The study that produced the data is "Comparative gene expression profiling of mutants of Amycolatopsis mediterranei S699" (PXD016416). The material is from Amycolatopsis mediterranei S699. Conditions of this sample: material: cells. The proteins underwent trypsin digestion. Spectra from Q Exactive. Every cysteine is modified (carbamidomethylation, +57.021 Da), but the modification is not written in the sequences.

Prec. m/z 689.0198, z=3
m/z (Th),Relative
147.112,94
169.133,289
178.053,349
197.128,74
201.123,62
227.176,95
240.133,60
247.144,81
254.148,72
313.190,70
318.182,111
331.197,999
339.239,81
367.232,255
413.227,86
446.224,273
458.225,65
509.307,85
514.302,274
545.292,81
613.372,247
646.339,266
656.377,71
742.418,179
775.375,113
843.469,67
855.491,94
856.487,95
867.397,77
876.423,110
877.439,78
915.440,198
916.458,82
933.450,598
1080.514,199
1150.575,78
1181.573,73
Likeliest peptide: AAPVGLFVETFGTETVDPSK (confidence 0.99)
Modifications: none
Molecular formula: C94H145N21O31
Calculated monoisotopic mass: 2064.0415 Da
Precursor mass error: -1.9 ppm
Explained intensity: 78%
Cleavages seen: 13 of 19
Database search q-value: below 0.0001
Organism: Amycolatopsis mediterranei
Observed mass: 2064.038 Da
Identified fragments:
147.11	y1
169.13	internal PV-CO
197.13	internal PV
201.12	internal TV
240.13	b3
247.14	internal FV
254.15	internal PVG
313.19	y3-H2O
318.18	internal GLF
331.20	y3
367.23	internal PVGL
446.22	y4
458.23	y9-H2O²⁺
509.31	b6
514.30	internal PVGLF
545.29	y5
613.37	internal PVGLFV
646.34	y6
656.38	b7
775.38	y7
876.42	y8
915.44	y9-H2O
933.45	y9
1080.51	y10
1181.57	y11